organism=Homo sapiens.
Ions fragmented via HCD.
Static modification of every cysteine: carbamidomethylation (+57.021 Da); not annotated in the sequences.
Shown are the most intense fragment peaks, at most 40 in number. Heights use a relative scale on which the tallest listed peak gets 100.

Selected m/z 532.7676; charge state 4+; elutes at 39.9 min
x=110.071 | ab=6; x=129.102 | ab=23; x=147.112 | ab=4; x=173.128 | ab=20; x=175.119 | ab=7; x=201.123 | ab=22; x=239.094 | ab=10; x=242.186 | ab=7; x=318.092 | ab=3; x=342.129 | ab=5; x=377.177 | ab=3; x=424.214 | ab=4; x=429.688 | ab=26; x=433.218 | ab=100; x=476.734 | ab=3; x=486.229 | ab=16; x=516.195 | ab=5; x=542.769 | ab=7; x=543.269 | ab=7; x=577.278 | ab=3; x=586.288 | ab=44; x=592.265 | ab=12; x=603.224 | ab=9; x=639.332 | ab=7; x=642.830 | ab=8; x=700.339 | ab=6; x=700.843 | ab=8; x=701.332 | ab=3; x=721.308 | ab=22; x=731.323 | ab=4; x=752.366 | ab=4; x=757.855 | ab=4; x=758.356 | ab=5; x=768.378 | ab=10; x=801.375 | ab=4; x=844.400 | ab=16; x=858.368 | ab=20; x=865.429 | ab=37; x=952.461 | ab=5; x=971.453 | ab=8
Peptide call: LKSPTSDDISLLHESQSDR (confidence 99%)
Mods: none; Molecular formula: C88H146N26O35; Mass error: -1.5 ppm; Matched intensity: 56%; Bond coverage: 13 of 18; Protein: RING finger protein 11 (RNF11, Q9Y3C5); Residues whose order the peaks leave open: L1-K2, S3-T5, S15-Q16, S17-D18
Fragment ions: 110.071 -> Imm-H, 173.128 -> int IS-28, 175.119 -> y1, 201.123 -> int IS, 242.186 -> b2, 318.092 -> int SDD, 377.177 -> y3, 429.688 -> y7^2, 486.229 -> y8^2, 516.195 -> int PTSDD, 542.769 -> y9^2, 543.269 -> y9^2 isotope, 577.278 -> y10-18^2, 586.288 -> y10^2, 592.265 -> y5, 642.830 -> y11^2, 700.339 -> y12^2, 700.843 -> y12^2 isotope, 721.308 -> y6, 757.855 -> y13^2, 758.356 -> y13^2 isotope, 801.375 -> y14^2, 844.400 -> b8, 858.368 -> y7, 971.453 -> y8